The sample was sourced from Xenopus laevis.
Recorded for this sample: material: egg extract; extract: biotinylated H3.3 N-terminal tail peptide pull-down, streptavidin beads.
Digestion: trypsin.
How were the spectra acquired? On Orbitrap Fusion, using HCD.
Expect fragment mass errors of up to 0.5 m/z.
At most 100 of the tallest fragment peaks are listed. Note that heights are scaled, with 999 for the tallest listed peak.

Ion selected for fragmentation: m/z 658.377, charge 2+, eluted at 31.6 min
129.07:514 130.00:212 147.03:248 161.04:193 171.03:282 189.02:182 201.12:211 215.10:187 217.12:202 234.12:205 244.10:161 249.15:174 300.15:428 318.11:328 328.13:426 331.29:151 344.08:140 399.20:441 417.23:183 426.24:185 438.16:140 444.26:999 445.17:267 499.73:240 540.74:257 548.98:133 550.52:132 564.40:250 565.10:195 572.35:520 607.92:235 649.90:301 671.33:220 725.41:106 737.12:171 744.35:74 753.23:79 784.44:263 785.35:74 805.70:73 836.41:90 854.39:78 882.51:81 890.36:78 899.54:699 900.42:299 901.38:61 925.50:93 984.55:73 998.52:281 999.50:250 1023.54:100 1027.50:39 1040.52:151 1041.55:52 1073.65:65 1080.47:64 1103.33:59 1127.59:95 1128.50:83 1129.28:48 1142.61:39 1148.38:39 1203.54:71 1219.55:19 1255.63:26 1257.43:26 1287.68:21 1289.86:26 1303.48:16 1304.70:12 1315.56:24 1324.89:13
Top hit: TSEVDLVKPLSK
Estimated probability: 99%
PTMs: none
Explained intensity: 63%
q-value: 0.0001
Precursor neutral mass: 1314.739 Da
Order not fixed by the main ion series: P9-L10
Ions assigned:
ion	m/z
y1	147.03
y2	234.12
y4	444.26
y5	572.35
y6	671.33
y7	784.44
y8	899.54
y9	998.52
y9^2	499.73
y10	1127.59
y10^2	564.40
y11^2	607.92
b2	189.02
b3	318.11
b4	417.23
b7	744.35
y1-18	129.07
y2-17	217.12
y4-18	426.24
y8-17	882.51
b2-18	171.03
b3-18	300.15
b4-18	399.20
b8-18	854.39
a2	161.04
y4+i	445.17
y7+i	785.35
y8+i	900.42
y10+i	1128.50